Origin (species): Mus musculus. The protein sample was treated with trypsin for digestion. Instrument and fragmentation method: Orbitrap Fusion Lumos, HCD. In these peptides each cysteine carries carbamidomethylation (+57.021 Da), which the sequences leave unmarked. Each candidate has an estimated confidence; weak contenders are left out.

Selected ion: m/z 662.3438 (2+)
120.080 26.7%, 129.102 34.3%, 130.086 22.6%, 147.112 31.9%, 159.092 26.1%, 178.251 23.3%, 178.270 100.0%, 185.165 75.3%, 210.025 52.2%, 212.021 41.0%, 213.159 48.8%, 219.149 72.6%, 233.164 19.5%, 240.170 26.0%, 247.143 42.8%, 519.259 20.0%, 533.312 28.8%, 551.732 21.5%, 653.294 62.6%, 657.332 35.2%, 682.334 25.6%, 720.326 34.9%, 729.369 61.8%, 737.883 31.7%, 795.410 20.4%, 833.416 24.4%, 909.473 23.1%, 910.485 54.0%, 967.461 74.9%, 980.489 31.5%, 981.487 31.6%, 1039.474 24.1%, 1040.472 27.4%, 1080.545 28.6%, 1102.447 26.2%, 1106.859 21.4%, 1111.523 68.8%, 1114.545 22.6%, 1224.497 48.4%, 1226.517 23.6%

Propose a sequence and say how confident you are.
1. VLMFINEQMAK (prob. 0.99)

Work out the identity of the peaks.
120.080 imm(F) | 129.102 y1-H2O | 130.086 y1-NH3 | 147.112 y1 | 185.165 a2 | 213.159 b2 | 720.326 y6 | 833.416 y7 | 980.489 y8 | 981.487 y8 13C | 1111.523 y9

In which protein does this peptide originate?
Testis expressed 13B (Tex13b, Q99MW5), residues 15 to 25.

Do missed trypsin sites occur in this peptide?
None were missed.

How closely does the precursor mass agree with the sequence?
Theoretical m/z = 662.3436, thus error = +0.3 ppm.